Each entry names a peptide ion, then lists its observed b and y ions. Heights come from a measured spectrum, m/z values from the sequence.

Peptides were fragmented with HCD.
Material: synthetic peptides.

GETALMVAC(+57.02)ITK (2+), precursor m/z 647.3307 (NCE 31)
(147.113 8) = y1+
(187.071 25) = b2+
(248.160 13) = y2+
(288.119 23) = b3+
(359.156 16) = b4+
(361.245 10) = y3+
(472.240 9) = b5+
(521.275 24) = y4+
(592.312 44) = y5+
(603.281 5) = b6+
(691.381 63) = y6+
(822.421 100) = y7+
(935.505 60) = y8+
(1006.542 21) = y9+
(1107.590 13) = y10+

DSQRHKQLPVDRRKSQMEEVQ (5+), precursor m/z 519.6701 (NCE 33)
(147.076 100) = y1+
(203.066 2) = b2+
(246.145 5) = y2+
(312.646 2) = b5++
(376.694 28) = b6++
(440.723 14) = b7++
(487.226 5) = b4+
(497.265 15) = b8++
(572.302 3) = y14+++
(582.327 2) = b14+++
(595.325 2) = b10++
(624.285 9) = b5+
(652.839 11) = b11++
(654.024 1) = b16+++
(697.704 1) = b17+++
(740.719 15) = b18+++
(752.380 2) = b6+
(783.733 87) = b19+++

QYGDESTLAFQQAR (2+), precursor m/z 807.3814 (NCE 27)
(175.119 9) = y1+
(246.156 13) = y2+
(292.129 20) = b2+
(349.151 6) = b3+
(374.215 20) = y3+
(464.178 5) = b4+
(502.273 37) = y4+
(593.220 6) = b5+
(649.342 68) = y5+
(680.252 2) = b6+
(720.379 100) = y6+
(743.352 3) = y13++
(833.463 48) = y7+
(894.384 3) = b8+
(934.510 38) = y8+
(965.421 3) = b9+
(1021.543 46) = y9+
(1150.585 18) = y10+
(1265.612 8) = y11+
(1322.634 45) = y12+
(1485.697 4) = y13+

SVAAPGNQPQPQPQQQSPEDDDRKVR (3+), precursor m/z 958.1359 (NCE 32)
(175.119 10) = y1+
(187.108 47) = b2+
(258.145 90) = b3+
(274.187 1) = y2+
(279.695 7) = y4++
(329.182 13) = b4+
(337.209 7) = y5++
(394.722 8) = y6++
(402.282 4) = y3+
(452.236 3) = y7++
(558.383 15) = y4+
(565.283 9) = y9++
(597.299 1) = b7+
(608.799 8) = y10++
(672.829 2) = y11++
(673.410 12) = y5+
(725.358 5) = b8+
(736.858 2) = y12++
(788.437 12) = y6+
(849.414 71) = y14++
(903.464 3) = y7+
(913.443 1) = y15++
(961.969 49) = y16++
(1025.999 3) = y17++
(1074.525 100) = y18++
(1129.560 4) = y9+
(1138.554 3) = y19++
(1195.576 7) = y20++
(1216.592 3) = y10+
(1224.087 11) = y21++
(1272.613 95) = y22++
(1300.110 2) = b24++
(1308.131 7) = y23++
(1343.650 12) = y24++
(1344.650 13) = y11+

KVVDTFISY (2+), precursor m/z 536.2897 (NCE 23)
(182.081 46) = y1+
(269.113 97) = y2+
(327.239 4) = b3+
(345.695 3) = b6++
(382.197 5) = y3+
(402.237 5) = b7++
(442.266 3) = b4+
(445.753 12) = b8++
(529.266 2) = y4+
(543.314 5) = b5+
(690.382 28) = b6+
(745.340 1) = y6+
(803.466 100) = b7+
(844.409 1) = y7+
(890.498 47) = b8+

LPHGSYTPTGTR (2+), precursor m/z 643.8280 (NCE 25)
(211.144 2) = b2+
(348.203 4) = b3+
(531.289 2) = y5+
(538.760 100) = y10++
(587.286 10) = y11++
(632.336 1) = y6+
(795.400 1) = y7+
(882.432 3) = y8+
(939.453 8) = y9+
(1076.512 4) = y10+

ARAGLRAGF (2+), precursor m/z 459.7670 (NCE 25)
(166.086 42) = y1+
(223.108 24) = y2+
(228.146 24) = b2+
(294.145 15) = y3+
(313.198 26) = b6++
(377.228 8) = b8++
(424.248 12) = y8++
(450.246 9) = y4+
(620.352 29) = y6+
(691.389 100) = y7+

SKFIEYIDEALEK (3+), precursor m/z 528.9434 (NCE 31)
(147.113 7) = y1+
(216.134 7) = b2+
(276.155 12) = y2+
(303.168 2) = b5++
(352.677 2) = y6++
(363.203 4) = b3+
(384.700 2) = b6++
(389.239 9) = y3+
(409.219 3) = y7++
(441.242 1) = b7++
(460.277 18) = y4+
(476.287 9) = b4+
(589.319 20) = y5+
(605.329 21) = b5+
(704.346 100) = y6+
(768.393 43) = b6+
(817.430 21) = y7+
(881.477 2) = b7+
(980.494 7) = y8+
(996.504 1) = b8+

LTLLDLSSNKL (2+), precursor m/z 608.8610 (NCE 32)
(132.102 4) = y1+
(215.139 73) = b2+
(260.197 16) = y2+
(328.223 20) = b3+
(374.240 12) = y3+
(441.307 5) = b4+
(445.253 2) = y8++
(461.272 21) = y4+
(501.795 3) = y9++
(543.314 2) = b10++
(548.304 48) = y5+
(556.334 12) = b5+
(661.388 42) = y6+
(669.418 2) = b6+
(776.415 100) = y7+
(889.499 84) = y8+
(1002.583 71) = y9+
(1085.620 3) = b10+
(1103.631 29) = y10+